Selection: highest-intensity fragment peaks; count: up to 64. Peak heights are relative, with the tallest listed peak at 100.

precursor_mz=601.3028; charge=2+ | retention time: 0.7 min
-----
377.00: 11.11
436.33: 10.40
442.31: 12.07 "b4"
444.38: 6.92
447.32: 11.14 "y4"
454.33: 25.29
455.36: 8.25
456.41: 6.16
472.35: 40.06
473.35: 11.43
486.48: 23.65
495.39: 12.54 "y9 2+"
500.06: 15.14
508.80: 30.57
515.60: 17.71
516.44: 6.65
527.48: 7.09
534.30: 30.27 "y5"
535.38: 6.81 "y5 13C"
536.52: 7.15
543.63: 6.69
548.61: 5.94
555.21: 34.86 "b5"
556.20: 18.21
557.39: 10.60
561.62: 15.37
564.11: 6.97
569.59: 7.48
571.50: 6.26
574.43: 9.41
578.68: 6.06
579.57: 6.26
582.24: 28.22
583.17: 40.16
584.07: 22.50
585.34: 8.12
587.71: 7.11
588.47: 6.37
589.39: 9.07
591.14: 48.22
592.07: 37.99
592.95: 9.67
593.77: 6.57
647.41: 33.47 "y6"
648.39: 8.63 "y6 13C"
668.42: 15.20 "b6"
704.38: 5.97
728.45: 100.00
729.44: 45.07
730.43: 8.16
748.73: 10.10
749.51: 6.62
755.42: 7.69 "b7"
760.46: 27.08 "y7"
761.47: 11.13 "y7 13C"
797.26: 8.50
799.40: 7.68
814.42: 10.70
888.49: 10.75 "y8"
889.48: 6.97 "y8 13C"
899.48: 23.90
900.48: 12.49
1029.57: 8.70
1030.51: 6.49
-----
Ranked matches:
- DPTQIISGNEK [0.99]
Chemical formula: C50H84N14O20
Calculated monoisotopic mass: 1200.5986 Da
Bond coverage: 6 of 10
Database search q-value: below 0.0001
Order not shown by the fragments: D1-P2, G8-K11

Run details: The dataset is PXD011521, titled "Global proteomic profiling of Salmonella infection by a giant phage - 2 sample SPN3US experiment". The study profiles the proteome of Salmonella enterica serovar Typhimurium cells infected with the giant phage SPN3US. It compares them with an uninfected culture at 20 minutes post infection. Each sample's gel lane was cut into six slices that were analysed separately. Proteins were cut into peptides with trypsin. Instrument used: LTQ Orbitrap Velos. Fragment m/z values are accurate only to about 0.5.